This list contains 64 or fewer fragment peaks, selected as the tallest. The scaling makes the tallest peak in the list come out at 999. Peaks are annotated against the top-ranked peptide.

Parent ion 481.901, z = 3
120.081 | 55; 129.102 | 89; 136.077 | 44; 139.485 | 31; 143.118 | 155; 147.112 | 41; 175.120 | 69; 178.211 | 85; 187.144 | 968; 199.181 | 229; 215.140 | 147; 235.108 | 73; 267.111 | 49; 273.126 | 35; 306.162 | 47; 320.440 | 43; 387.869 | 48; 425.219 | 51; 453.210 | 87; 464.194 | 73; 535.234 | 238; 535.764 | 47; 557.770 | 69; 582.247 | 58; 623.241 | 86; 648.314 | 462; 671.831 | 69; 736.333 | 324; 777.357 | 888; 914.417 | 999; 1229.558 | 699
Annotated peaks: 175.120 = y1, 187.144 = a2, 215.140 = b2, 267.111 = internal HE, 453.210 = internal DSLH, 464.194 = y3, 535.234 = y4, 557.770 = y9++, 648.314 = y5, 671.831 = y11++, 777.357 = y6, 914.417 = y7, 1229.558 = y10
Suggested sequence: TLDSLHELAC(cam)ER
Confidence: 0.99
Molecular formula: C59H98N18O22S | Share of listed intensity explained: 76% | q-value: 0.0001 | Observed mass: 1442.681 Da | Order not shown by the fragments: S4-L5, C10-E11

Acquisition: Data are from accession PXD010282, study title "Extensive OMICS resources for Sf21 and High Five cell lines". Species in the dataset: Spodoptera frugiperda and Trichoplusia ni. Protease: trypsin. Fragment m/z values are singly charged equivalents where a charge could be assigned, and as recorded otherwise.